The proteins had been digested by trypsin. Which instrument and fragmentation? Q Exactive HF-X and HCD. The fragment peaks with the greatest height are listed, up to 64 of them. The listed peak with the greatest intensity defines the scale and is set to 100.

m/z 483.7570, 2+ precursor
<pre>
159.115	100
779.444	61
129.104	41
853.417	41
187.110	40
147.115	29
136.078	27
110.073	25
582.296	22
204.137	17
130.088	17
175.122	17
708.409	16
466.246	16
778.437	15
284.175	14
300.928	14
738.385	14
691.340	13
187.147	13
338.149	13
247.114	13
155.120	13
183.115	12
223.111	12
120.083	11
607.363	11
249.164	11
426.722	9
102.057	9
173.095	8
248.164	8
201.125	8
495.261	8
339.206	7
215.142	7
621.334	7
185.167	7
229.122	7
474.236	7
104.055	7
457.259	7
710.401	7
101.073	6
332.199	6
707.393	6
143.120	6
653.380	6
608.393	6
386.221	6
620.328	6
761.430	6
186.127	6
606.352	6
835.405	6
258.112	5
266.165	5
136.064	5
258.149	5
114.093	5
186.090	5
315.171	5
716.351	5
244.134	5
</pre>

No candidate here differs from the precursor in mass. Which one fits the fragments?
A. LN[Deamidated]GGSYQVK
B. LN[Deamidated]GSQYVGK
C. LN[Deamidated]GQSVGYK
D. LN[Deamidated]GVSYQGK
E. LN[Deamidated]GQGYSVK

Answer: D
Number of matched b and y ions: 4 for A, 5 for B, 4 for C, 8 for D and 4 for E.

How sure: confident, 99%
Explained peaks:
147.12  y1+
204.14  y2+
332.20  y3+
495.26  y4+
582.30  y5+
738.39  y7+
853.42  y8+
229.12  b2+
129.10  y1-H2O+
130.09  y1-NH3+
186.13  y2-H2O+
187.11  y2-NH3+
315.17  y3-NH3+
835.41  y8-H2O+
201.13  a2+
258.15  a3+
244.13  GVS internal
101.07  imm(Q)
136.08  imm(Y)